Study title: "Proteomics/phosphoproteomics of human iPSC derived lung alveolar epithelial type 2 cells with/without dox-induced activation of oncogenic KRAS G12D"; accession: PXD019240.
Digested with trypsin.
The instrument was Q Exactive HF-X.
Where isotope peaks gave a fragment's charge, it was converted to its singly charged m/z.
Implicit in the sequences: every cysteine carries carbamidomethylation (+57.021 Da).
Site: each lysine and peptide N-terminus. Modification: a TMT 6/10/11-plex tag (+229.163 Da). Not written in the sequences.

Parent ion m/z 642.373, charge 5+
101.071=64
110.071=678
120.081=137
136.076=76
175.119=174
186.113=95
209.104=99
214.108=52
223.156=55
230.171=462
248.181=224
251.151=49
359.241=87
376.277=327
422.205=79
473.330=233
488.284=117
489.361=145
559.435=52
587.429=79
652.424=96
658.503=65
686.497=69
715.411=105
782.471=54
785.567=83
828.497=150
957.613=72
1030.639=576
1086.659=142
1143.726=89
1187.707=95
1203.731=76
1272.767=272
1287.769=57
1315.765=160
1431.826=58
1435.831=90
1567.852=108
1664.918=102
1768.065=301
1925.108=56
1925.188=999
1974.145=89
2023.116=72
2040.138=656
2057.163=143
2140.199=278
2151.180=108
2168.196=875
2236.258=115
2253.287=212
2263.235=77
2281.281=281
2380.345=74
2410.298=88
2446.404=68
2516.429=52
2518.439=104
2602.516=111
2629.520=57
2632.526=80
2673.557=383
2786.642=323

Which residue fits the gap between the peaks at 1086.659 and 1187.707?
Subtraction gives 101.048, which matches the residue mass of threonine (T) (101.048).

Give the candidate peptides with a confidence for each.
1. KQLEETQHDKDQLVLNIEALR, 0.99

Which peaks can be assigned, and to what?
101.071	immonium Q
110.071	immonium H
175.119	y(1)
230.171	whole tag
359.241	y(3)
488.284	y(4)
559.435	a(1)
587.429	b(1)
715.411	y(6)
828.497	y(7)
957.613	b(4)
1086.659	b(5)
1187.707	b(6)
1287.769	a(7)
1315.765	b(7)
1567.852	b(9)
1925.108	b(10)
2023.116	b(11)-17
2040.138	b(11)
2140.199	a(12)
2151.180	b(12)-17
2168.196	b(12)
2253.287	a(13)
2281.281	b(13)
2380.345	b(14)